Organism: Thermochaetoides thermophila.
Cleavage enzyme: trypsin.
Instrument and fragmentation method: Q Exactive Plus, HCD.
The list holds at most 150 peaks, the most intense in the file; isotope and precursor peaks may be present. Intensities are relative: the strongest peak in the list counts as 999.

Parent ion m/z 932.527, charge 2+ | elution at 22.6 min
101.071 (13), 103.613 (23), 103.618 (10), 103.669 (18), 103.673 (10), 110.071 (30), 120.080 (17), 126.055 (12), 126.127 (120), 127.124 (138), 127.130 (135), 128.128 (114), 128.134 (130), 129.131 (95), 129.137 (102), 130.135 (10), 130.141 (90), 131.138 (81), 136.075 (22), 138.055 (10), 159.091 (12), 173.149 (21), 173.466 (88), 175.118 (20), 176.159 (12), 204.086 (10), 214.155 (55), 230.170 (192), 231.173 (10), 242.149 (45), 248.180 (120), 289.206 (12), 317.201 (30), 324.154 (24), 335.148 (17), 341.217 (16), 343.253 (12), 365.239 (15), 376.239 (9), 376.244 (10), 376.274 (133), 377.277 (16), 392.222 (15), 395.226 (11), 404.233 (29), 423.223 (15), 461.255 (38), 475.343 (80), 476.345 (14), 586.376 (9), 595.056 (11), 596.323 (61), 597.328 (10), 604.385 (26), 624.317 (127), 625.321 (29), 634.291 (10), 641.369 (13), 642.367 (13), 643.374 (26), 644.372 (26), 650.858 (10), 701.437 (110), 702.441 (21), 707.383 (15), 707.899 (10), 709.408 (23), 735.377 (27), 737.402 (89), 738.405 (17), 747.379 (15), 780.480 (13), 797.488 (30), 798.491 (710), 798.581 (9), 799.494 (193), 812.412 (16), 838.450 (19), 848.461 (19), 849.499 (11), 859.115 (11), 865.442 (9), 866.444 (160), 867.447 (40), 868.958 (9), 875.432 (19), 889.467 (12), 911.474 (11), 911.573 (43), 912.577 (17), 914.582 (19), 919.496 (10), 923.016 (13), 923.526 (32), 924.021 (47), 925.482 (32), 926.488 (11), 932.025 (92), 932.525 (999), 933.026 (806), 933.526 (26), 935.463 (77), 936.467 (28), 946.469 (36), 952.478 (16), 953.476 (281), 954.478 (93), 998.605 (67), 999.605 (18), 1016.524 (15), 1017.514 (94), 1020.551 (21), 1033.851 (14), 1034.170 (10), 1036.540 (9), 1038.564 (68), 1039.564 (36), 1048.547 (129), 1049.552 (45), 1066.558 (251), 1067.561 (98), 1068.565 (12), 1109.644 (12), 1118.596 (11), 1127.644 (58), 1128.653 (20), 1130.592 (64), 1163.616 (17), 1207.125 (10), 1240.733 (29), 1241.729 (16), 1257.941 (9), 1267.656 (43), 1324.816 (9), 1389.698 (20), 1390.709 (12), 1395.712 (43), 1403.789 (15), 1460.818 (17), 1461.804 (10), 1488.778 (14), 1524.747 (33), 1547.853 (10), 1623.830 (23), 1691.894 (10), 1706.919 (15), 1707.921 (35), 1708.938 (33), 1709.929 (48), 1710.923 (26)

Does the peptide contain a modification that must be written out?
The answer is yes: a TMT 6/10/11-plex tag on the N-terminus and a TMT 6/10/11-plex tag on K13.

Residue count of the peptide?
The peptide is 13 residues long.

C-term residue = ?
That is lysine (K).

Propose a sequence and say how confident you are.
(tmt)-SSGYIESLPPEVK(tmt)
Confidence: 99%

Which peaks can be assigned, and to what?
y1 376.274
y2 475.343
y3 604.385
y4 701.437
y5 798.491
y6 911.573
y7 998.605
y8 1127.644
y9 1240.733
y10 1403.789
y11 1460.818
y12 1547.853
b1 317.201
b2 404.233
b3 461.255
b4 624.317
b5 737.402
b6 866.444
b7 953.476
b8 1066.558
b9 1163.616
b11 1389.698
b12 1488.778
y3-18 586.376
y5-18 780.480
y8-18 1109.644
b7-18 935.463
b8-18 1048.547
a1 289.206
a2 376.239
a4 596.323
a5 709.408
a6 838.450
a7 925.482
a8 1038.564
prec-18^2+ 923.526
prec^2+ 932.525
int PPE 324.154
int SLPP 395.226
int PPEV 423.223
immonium Y 136.075
whole tag 230.170
tag reporter 126.127
tag reporter 127.124
tag reporter 127.130
tag reporter 128.128
tag reporter 128.134
tag reporter 129.131
tag reporter 129.137
tag reporter 130.135
tag reporter 130.141
tag reporter 131.138
whole tag isotope 231.173
y1 isotope 377.277
y2 isotope 476.345
a4 isotope 597.328
b4 isotope 625.321
y4 isotope 702.441
b5 isotope 738.405
y5 isotope 799.494
b6 isotope 867.447
y6 isotope 912.577
prec-18^2+ isotope 924.021
a7 isotope 926.488
prec^2+ isotope 933.026
prec^2+ 2nd isotope 933.526
b7-18 isotope 936.467
b7 isotope 954.478
y7 isotope 999.605
a8 isotope 1039.564
b8-18 isotope 1049.552
b8 isotope 1067.561
b8 2nd isotope 1068.565
y8 isotope 1128.653
y9 isotope 1241.729
b11 isotope 1390.709

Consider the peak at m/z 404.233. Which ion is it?
The ion observed at m/z 404.233 is b2. It represents the first 2 residues (SS), charge 1+.

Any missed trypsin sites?
No, none.

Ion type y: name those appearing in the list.
y1, y2, y3, y4, y5, y6, y7, y8, y9, y10, y11 and y12.